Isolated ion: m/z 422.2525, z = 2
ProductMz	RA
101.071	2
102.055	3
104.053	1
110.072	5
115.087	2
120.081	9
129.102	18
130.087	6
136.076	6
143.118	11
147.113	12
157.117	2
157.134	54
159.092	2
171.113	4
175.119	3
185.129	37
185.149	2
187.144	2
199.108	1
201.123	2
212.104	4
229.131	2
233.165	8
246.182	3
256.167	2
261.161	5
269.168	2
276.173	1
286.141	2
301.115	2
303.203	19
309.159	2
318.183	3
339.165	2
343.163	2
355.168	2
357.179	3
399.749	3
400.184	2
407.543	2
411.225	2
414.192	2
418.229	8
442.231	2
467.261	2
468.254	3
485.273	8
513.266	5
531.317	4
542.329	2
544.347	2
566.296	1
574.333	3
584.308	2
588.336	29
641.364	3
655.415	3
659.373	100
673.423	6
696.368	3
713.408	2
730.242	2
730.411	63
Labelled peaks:
147.113,y1
246.182,y2
303.203,y3
418.229,y4
531.317,y5
588.336,y6
659.373,y7
730.411,y8
185.129,b2
256.167,b3
129.102,y1-H2O
130.087,y1-NH3
641.364,y7-H2O
157.134,a2
143.118,int. GL-CO
171.113,int. GL
286.141,int. GLD
343.163,int. GLDG
357.179,int. AGLD
Proposed peptide: LAAGLDGVK, 0.99
PTMs: none; Precursor error: +5.1 ppm; Intensity explained: 75%; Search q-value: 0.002; From protein: Glutamine synthetase (glnA, O59648); Protein positions: 354-362; Species: Methanococcus maripaludis; Order taken from the database: none

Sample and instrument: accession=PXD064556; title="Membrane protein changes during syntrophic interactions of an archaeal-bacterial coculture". Species listed for the study: Nitratidesulfovibrio vulgaris str. Hildenborough and Methanococcus maripaludis S2. The proteins were cleaved with trypsin. Acquisition: HCD on Orbitrap Exploris 480.